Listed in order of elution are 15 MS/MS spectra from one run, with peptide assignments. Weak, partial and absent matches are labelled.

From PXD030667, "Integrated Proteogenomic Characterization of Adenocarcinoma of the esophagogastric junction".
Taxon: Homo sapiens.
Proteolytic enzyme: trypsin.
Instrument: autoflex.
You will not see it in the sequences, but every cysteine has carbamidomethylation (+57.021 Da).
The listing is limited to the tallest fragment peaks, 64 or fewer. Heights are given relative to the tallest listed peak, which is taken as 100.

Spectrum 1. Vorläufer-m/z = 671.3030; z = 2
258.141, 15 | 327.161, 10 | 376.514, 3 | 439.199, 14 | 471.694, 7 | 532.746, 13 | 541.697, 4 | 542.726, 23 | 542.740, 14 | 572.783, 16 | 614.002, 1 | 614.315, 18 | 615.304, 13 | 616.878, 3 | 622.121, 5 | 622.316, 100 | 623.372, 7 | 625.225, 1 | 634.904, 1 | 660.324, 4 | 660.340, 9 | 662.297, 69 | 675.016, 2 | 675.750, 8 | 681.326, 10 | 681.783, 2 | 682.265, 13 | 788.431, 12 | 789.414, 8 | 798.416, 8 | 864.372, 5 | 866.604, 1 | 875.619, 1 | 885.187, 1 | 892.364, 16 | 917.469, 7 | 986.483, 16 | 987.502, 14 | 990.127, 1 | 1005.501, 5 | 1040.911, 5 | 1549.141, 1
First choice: EKS(ph)EKDLEQR (0.90)
Mass error: -4.4 ppm
Peak labels:
622.32  precursor-H3PO4++
662.30  precursor-H2O++
986.48  y8-H3PO4+
892.36  b7-H2O+
258.14  b2+
542.74  y8++
788.43  y6+
327.16  b3-H3PO4+
917.47  y7+
660.32  y5+

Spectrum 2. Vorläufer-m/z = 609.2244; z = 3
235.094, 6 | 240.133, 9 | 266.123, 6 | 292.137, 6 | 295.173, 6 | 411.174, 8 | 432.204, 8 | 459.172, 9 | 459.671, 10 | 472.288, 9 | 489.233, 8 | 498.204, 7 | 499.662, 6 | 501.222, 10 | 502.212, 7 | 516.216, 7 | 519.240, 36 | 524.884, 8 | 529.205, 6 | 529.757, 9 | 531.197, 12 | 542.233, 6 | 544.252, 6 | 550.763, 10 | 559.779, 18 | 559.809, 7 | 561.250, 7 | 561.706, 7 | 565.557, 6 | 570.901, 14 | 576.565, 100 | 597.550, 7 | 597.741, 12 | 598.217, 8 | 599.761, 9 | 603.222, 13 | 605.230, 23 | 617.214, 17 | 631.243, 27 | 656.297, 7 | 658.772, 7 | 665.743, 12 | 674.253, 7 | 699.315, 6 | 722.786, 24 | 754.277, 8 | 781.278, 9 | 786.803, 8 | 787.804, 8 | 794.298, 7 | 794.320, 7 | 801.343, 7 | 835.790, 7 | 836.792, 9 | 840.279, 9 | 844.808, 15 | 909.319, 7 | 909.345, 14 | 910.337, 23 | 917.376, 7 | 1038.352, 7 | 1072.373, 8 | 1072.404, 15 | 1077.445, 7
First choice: HQYSDYDYHSSS(ph)EK (0.50) / HQYSDYDYHSS(ph)SEK (0.40) / HQYSDYDYHS(ph)SSEK (0.05)
Peak labels (first sequence):
576.57  precursor-H3PO4+++
519.24  y5-H3PO4+
631.24  b5+
605.23  b9++
617.21  y5+
1072.40  b8+
844.81  y13++
909.35  b7+
603.22  precursor-H2O+++
459.67  y7++ M+1
459.17  y7++
840.28  b13++
754.28  y6+
411.17  b3-H2O+
598.22  y9++
432.20  y4-H3PO4+
794.32  b6+
656.30  y6-H3PO4+
835.79  y13-H2O++
516.22  b4+
498.20  b4-H2O+
266.12  b2+

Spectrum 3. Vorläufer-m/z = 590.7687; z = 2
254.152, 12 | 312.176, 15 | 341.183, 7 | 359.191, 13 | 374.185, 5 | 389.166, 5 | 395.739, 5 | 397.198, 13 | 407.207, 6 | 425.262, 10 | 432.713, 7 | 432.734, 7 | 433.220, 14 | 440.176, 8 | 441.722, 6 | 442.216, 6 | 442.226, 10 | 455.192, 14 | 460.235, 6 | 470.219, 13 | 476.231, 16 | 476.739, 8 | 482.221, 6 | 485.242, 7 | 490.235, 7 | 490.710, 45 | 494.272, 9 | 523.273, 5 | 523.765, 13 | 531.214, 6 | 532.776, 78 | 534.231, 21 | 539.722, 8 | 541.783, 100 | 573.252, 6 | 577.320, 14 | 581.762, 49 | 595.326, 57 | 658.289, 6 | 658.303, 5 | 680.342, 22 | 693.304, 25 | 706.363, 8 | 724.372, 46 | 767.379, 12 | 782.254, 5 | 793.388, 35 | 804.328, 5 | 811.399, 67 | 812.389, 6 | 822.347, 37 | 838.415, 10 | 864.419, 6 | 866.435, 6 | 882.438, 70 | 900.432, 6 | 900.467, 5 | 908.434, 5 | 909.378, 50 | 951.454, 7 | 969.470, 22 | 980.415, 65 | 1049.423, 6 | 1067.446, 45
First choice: LSASETS(ph)LHR (0.95)
Mass error: -4.8 ppm
Peak labels:
541.78  precursor-H3PO4++
882.44  y8-H3PO4+
811.40  y7-H3PO4+
980.42  y8+
595.33  y5-H3PO4+
909.38  y7+
581.76  precursor-H2O++
724.37  y6-H3PO4+
490.71  y8++
1067.45  y9+
822.35  y6+
693.30  y5+
969.47  y9-H3PO4+
534.23  y9++
312.18  y2+
455.19  y7++
359.19  b4+
470.22  b5-H2O+
254.15  b3-H2O+
425.26  y3+
341.18  b4-H2O+
485.24  y9-H3PO4++
441.72  y8-H3PO4++
389.17  internal ASET
804.33  y6-H2O+
658.30  b7-H3PO4+

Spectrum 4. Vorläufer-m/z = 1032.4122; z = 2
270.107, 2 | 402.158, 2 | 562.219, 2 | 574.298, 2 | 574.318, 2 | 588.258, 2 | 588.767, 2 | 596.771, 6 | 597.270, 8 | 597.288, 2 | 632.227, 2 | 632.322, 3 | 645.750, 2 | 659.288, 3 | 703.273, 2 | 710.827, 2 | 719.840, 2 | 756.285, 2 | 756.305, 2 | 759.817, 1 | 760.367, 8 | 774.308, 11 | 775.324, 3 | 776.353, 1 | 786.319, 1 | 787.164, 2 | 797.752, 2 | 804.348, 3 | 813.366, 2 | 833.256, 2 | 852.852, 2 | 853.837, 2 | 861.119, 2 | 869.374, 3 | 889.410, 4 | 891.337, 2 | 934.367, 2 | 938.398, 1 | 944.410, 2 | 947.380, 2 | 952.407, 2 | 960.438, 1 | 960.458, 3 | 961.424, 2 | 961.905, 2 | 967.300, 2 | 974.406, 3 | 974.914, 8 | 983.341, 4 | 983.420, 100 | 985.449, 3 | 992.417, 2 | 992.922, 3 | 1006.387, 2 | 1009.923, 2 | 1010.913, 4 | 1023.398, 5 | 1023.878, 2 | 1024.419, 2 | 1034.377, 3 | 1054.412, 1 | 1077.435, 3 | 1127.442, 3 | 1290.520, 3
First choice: TEEGEIDYS(ph)AEEGENRR (0.99)
Mass error: -0.9 ppm
Peak labels:
983.42  precursor-H3PO4++
774.31  b7+
760.37  y6+
597.27  y10-H3PO4++ M+1
596.77  y10-H3PO4++
1023.40  precursor-H2O++
889.41  y7+
1077.44  b10-H3PO4+
1290.52  y10+
1127.44  y9+
960.46  y8+
659.29  b6+
852.85  y14++
645.75  y10++
756.31  b7-H2O+
703.27  y11++
1006.39  b9-H3PO4+
574.30  y4+
710.83  y12-H3PO4++
759.82  y12++

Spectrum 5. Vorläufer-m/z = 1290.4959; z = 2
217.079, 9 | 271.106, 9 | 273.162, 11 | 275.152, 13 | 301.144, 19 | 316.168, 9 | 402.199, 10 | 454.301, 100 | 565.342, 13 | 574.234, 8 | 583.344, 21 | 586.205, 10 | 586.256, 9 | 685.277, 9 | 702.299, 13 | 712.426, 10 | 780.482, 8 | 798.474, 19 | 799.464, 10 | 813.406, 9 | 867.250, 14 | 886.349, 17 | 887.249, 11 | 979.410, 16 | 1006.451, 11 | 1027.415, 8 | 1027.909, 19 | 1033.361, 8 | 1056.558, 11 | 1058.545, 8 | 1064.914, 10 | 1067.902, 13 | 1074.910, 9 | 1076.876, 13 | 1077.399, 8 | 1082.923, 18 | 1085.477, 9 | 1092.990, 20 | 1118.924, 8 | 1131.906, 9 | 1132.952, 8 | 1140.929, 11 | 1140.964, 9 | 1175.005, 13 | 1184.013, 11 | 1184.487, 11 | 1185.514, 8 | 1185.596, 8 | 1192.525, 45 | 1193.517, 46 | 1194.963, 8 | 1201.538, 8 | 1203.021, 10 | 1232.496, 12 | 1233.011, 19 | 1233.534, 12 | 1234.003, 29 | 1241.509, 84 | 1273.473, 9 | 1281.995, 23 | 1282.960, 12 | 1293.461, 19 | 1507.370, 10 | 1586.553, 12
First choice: NSVQSGES(ph)DS(ph)DEEEESKEPPIK (0.85)
Mass error: -2.5 ppm
Peak labels:
454.30  y4+
1241.51  precursor-H3PO4++
1282.00  precursor-NH3++
583.34  y5+
798.47  y7+
1027.91  y18-H3PO4++ M+1
886.35  b9-H3PO4+
565.34  y5-H2O+
702.30  b7+
1184.49  y21-H3PO4++
1056.56  y9+
402.20  internal SVQS
1140.96  y20-H3PO4++
685.28  b7-NH3+
1131.91  y19-NH3++
1185.60  y10+
1027.42  y18-H3PO4++

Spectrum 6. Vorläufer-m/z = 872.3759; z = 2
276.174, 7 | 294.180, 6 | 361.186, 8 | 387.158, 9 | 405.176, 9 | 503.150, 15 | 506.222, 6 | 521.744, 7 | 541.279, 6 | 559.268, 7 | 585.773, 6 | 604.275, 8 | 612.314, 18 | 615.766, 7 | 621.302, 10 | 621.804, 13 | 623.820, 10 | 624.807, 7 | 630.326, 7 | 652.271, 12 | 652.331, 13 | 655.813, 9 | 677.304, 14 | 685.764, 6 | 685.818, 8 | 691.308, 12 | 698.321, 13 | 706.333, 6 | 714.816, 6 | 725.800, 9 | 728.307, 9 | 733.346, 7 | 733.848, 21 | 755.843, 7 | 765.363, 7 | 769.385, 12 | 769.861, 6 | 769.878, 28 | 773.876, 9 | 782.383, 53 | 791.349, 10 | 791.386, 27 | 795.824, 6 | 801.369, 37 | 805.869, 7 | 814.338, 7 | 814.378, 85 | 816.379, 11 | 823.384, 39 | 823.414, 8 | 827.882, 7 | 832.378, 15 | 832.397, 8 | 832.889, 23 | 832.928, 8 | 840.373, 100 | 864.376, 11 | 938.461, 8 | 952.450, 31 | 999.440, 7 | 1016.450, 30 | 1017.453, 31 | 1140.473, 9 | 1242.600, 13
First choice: YATS(ph)PKPNNSYM(ox)FK (0.98)
Mass error: -0.2 ppm
Peak labels:
840.37  precursor-CH4SO++
823.38  precursor-H3PO4++
952.45  y8-CH4SO+
1017.45  y8+ M+1
1016.45  y8+
503.15  b4+
621.80  y10++ M+1
652.27  b11++
691.31  y5+
621.30  y10++
728.31  b6+
725.80  b12++
1140.47  b10+
405.18  b4-H3PO4+
655.81  y11-H3PO4++
604.28  y4+
630.33  b6-H3PO4+
521.74  b10-H3PO4++
999.44  y8-NH3+
294.18  y2+
706.33  y12-H3PO4++

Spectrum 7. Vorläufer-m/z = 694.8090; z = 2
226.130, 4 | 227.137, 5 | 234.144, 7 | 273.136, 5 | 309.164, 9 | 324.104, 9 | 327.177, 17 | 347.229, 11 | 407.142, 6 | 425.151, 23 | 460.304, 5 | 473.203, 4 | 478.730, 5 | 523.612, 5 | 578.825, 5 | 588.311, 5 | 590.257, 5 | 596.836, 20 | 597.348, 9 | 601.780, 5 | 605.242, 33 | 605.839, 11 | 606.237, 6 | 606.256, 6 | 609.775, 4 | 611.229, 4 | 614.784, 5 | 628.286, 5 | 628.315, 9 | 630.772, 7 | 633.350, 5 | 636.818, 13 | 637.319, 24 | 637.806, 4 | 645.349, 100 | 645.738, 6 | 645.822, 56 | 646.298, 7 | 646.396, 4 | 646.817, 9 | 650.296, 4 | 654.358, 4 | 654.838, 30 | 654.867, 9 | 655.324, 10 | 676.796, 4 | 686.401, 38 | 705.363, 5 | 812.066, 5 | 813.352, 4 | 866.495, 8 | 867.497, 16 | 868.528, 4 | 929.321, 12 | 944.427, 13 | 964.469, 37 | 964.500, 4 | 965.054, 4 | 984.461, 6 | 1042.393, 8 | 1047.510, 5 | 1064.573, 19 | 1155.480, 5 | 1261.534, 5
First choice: RS(ph)TPT(ph)PELISK (0.60) / RST(ph)PT(ph)PELISK (0.40)
Peak labels (first sequence):
645.82  precursor-H3PO4++
686.40  y6+
964.47  y8+
605.24  b5-H3PO4+
425.15  b3+
327.18  b3-H3PO4+
944.43  b8-H3PO4+
929.32  b7+
347.23  y3+
324.10  b2+
866.50  y8-H3PO4+
1042.39  b8+
234.14  y2+
407.14  b3-H2O+
460.30  y4+
1155.48  b9+
1047.51  y9-H2O+
226.13  b2-H3PO4+

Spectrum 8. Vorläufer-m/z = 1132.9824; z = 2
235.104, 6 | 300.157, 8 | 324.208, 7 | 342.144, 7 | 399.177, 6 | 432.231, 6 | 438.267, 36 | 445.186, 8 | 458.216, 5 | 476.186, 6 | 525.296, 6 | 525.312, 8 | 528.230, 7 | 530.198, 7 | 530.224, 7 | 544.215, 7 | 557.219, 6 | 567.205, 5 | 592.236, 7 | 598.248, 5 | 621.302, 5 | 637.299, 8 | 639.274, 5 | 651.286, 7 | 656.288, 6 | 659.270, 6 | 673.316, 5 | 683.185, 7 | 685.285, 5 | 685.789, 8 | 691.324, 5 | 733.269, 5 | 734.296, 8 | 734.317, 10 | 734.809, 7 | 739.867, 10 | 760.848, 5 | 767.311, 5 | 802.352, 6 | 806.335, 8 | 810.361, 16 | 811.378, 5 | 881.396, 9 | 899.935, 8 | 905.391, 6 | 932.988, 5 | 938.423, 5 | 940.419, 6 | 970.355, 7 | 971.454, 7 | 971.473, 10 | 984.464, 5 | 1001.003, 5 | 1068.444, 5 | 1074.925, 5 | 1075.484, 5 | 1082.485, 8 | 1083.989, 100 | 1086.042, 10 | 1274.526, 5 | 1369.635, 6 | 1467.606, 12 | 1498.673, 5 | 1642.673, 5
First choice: (ac)-S(ph)DEREVAEAATGEDASSPPPK (0.55) / (ac)-SDEREVAEAAT(ph)GEDASSPPPK (0.30)
Peak labels (first sequence):
1083.99  precursor-H3PO4++
438.27  y4+
734.30  b13++
1082.49  b10-H3PO4+
685.79  b13-H3PO4++ M+1
300.16  internal EVA
530.22  internal DERE
525.30  y5+
940.42  b8-H3PO4+
1642.67  b16-H3PO4+
685.29  b13-H3PO4++
984.46  y10+

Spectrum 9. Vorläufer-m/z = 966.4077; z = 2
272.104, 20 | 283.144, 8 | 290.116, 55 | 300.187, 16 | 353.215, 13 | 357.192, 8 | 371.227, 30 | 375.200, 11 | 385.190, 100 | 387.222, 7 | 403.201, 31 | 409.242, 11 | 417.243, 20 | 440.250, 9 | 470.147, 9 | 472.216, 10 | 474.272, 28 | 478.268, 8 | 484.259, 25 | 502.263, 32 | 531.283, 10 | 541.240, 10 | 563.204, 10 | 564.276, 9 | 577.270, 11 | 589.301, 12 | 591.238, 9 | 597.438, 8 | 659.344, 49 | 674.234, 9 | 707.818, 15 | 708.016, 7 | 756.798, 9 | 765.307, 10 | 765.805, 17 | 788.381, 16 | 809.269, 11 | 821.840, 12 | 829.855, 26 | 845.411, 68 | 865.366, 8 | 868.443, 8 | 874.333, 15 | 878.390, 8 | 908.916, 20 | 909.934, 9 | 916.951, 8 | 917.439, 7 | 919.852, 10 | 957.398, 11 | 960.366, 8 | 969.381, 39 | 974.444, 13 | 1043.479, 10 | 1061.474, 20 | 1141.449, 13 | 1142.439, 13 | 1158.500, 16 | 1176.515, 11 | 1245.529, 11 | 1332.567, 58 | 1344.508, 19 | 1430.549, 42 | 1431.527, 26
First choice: AMSLVSS(ph)DSEGEQNELR (0.50) / AMSLVSSDS(ph)EGEQNELR (0.50)
Peak labels (first sequence):
385.19  b4-H2O+
845.41  y7+
1332.57  y12-H3PO4+
290.12  b3+
659.34  y5+
1430.55  y12+
502.26  b5+
403.20  b4+
474.27  a5+
484.26  b5-H2O+
1061.47  y9+
417.24  y3+
272.10  b3-H2O+
765.81  y13++ M+1
1158.50  y10-H2O+
788.38  y6+
974.44  y8+
589.30  b6+
821.84  y14++
957.40  precursor-H2O++
1176.52  y10+
1245.53  y11-H3PO4+
531.28  y4+
765.31  y13++
1043.48  y9-H2O+
756.80  y13-NH3++
865.37  y15++
387.22  internal SLVS

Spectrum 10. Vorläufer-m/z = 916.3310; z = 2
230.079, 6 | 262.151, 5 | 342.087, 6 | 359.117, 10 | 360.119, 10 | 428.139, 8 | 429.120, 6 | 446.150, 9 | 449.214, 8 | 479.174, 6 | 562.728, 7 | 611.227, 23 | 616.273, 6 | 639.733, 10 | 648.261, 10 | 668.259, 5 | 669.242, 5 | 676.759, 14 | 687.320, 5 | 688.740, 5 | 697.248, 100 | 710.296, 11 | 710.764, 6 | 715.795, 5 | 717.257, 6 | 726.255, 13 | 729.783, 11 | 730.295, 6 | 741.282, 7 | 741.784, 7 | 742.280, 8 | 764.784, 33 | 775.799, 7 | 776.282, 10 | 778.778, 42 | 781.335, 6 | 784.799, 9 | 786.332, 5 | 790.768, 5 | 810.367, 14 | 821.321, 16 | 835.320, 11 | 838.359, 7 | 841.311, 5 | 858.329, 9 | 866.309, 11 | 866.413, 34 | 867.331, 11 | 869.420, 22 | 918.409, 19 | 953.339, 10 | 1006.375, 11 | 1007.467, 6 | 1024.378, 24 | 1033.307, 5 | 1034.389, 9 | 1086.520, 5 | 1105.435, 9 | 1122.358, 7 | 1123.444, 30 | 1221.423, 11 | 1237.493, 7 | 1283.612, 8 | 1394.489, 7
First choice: S(ph)ST(ph)PKGDMSAVNDESF (0.45) / SS(ph)T(ph)PKGDMSAVNDESF (0.30) / S(ph)S(ph)TPKGDMSAVNDESF (0.20)
Peak labels (first sequence):
1123.44  b11-H3PO4+
1024.38  b10-H3PO4+
611.23  y5+
676.76  b13-H3PO4++
710.30  y6+
866.31  b8-H3PO4+
867.33  precursor-H3PO4++
1221.42  b11+
953.34  b9-H3PO4+
359.12  internal NDE
784.80  b15-H3PO4++
446.15  internal NDES
742.28  b14-H3PO4++ M+2
1237.49  b12-H3PO4+
741.78  b14-H3PO4++ M+1
741.28  b14-H3PO4++
1122.36  b10+
616.27  internal PKGDMS
781.34  y7+
479.17  y4-H2O+
1033.31  b9-H2O+

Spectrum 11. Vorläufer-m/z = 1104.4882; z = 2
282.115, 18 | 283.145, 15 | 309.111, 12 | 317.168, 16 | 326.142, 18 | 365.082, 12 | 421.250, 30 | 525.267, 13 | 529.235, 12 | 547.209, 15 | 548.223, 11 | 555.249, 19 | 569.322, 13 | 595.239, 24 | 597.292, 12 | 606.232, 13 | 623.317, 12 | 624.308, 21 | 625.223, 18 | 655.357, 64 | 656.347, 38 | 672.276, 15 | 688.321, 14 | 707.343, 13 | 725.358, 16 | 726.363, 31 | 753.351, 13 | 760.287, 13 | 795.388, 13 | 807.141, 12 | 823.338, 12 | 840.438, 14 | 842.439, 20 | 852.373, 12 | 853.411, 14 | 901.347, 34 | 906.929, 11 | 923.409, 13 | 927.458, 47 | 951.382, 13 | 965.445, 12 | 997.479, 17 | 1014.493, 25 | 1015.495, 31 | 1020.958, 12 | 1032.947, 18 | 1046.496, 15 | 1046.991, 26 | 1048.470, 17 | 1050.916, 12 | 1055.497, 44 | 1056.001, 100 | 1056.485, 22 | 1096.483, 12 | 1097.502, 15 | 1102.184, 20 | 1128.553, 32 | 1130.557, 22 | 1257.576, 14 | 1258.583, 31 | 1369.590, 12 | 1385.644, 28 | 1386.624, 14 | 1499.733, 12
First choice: T(ph)QSQQGLQENSSGQSFFVR (0.90) / TQS(ph)QQGLQENSSGQSFFVR (0.10)
Mass error: -1.2 ppm
Peak labels (first sequence):
1056.00  precursor-H3PO4++ M+1
655.36  y5+
927.46  y8+
1055.50  precursor-H3PO4++
1128.55  y10+
1015.50  y9+ M+1
421.25  y3+
1385.64  y12+
1014.49  y9+
555.25  b5-H3PO4+
997.48  y9-NH3+
725.36  b7-H3PO4+
840.44  y7+
1257.58  y11+
853.41  b8-H3PO4+
951.38  b8+
1096.48  b10-H3PO4+
823.34  b7+

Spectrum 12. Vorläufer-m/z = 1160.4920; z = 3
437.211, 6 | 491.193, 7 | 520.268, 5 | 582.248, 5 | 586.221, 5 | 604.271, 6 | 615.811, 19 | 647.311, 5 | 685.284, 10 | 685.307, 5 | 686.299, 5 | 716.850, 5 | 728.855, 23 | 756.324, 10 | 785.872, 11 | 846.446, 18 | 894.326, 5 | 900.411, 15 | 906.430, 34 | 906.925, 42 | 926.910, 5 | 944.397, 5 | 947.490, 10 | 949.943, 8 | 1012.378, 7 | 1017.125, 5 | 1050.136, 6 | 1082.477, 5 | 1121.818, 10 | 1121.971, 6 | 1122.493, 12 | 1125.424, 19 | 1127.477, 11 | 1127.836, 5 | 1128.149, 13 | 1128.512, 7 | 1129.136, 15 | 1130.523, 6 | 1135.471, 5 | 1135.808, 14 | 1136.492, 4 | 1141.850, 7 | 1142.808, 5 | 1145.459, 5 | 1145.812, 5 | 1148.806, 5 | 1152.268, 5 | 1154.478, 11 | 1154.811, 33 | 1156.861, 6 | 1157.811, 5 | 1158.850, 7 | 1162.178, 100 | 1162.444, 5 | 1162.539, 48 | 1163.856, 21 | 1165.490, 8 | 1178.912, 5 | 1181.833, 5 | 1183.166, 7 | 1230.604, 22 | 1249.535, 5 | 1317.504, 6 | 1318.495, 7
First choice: DHGFEVASTS(ph)PEDESPGSNPEPDATPFQEGLR (0.75) / DHGFEVAS(ph)TSPEDESPGSNPEPDATPFQEGLR (0.05)
Peak labels (first sequence):
906.93  y17++ M+1
906.43  y17++
1154.81  precursor-NH3+++
728.86  y13++
1230.60  y11+
1125.42  b21++
615.81  y11++
846.45  y7+
785.87  y14++
1127.48  y21-H2O++
1154.48  precursor-H2O+++
685.28  b6+
947.49  y8+
756.32  b7+
949.94  y18++
1012.38  b19++
1317.50  b25++
582.25  internal PGSNPE
586.22  b5+
1127.84  precursor-H3PO4+++
944.40  b9+
1136.49  y21++

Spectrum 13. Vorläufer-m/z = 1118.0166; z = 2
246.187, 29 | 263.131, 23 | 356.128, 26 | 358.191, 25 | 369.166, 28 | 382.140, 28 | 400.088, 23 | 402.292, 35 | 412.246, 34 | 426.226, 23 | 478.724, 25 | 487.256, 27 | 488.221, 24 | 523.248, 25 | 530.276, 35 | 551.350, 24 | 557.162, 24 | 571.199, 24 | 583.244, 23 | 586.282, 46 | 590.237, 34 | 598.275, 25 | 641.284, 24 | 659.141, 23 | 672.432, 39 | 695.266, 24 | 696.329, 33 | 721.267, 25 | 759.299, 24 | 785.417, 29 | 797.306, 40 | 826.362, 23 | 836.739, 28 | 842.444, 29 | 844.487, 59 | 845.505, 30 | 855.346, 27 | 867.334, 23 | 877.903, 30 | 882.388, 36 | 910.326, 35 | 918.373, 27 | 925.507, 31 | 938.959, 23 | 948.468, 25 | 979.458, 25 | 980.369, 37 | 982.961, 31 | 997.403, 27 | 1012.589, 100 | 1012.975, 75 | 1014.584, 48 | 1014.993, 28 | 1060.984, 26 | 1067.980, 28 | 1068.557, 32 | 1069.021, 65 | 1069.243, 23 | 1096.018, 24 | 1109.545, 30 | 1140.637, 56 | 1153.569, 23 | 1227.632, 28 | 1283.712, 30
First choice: LPTDAS(ph)EDADQPAGDSAILLR (0.80) / LPT(ph)DASEDADQPAGDSAILLR (0.05)
Peak labels (first sequence):
1012.59  y10+
1069.02  precursor-H3PO4++
844.49  y8+
1140.64  y11+
672.43  y6+
980.37  b9+
882.39  b9-H3PO4+
696.33  b7-H3PO4+
997.40  b10-H3PO4+

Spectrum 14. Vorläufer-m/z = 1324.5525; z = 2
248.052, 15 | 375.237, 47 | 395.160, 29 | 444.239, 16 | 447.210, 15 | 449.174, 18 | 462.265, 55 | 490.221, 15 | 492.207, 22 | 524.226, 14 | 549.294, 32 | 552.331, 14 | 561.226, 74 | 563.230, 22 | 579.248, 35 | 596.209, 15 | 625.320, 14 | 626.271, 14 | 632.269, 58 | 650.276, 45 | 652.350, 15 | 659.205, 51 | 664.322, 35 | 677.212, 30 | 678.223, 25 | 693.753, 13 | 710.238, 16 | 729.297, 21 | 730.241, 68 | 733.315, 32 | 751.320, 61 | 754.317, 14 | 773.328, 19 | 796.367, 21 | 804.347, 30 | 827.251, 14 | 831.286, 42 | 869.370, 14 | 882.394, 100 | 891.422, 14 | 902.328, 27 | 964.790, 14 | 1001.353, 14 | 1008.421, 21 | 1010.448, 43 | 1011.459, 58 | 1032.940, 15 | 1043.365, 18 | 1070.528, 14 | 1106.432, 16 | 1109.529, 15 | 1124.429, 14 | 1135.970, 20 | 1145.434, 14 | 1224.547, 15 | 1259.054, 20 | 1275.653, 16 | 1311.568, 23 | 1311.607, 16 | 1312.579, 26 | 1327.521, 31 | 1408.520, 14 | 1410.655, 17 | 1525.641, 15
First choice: QVDS(ph)PSATADADVSDVQSMDSSLSR (0.75) / QVDSPS(ph)ATADADVSDVQSMDSSLSR (0.15)
Peak labels (first sequence):
882.39  y8+
462.27  y4+
375.24  y3+
1010.45  y9+
664.32  y6+
549.29  y5+
677.21  b6-NH3+
1312.58  y12+ M+1
1311.57  y12+
1410.66  y13+
1224.55  y11+
1109.53  y10+
1525.64  y14+

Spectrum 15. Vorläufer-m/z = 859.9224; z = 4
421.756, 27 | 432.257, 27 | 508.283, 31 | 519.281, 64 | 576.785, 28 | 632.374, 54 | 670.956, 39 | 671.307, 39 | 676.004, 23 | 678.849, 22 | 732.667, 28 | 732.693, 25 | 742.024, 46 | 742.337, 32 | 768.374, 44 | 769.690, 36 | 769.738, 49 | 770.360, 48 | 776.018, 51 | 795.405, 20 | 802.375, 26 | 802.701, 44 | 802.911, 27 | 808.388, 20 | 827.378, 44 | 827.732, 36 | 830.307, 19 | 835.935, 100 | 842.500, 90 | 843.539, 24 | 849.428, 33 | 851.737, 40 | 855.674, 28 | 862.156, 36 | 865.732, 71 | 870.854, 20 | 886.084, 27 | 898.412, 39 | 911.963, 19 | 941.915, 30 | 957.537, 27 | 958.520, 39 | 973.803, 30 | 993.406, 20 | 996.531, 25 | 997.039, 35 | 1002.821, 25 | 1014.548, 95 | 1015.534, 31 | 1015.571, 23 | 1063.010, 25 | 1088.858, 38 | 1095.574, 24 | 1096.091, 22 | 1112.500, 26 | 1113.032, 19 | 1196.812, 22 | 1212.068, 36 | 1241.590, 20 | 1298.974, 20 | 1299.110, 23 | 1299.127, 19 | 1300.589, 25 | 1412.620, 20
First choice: SPGCRPLPSAGS(ph)PTPTTHEIVTVGDPLLSSGLR (0.60) / SPGCRPLPS(ph)AGSPTPTTHEIVTVGDPLLSSGLR (0.20)
Peak labels (first sequence):
1014.55  y10+
842.50  y8+
865.73  b25+++
519.28  y5+
632.37  y6+
827.38  b24+++
768.37  b7+
670.96  b19+++
1212.07  b23++
997.04  y19++ M+1
855.67  precursor-NH3++++
432.26  y4+
957.54  y9+
421.76  y8++
1063.01  b21-H3PO4++
996.53  y19++
1095.57  y21++
808.39  b23+++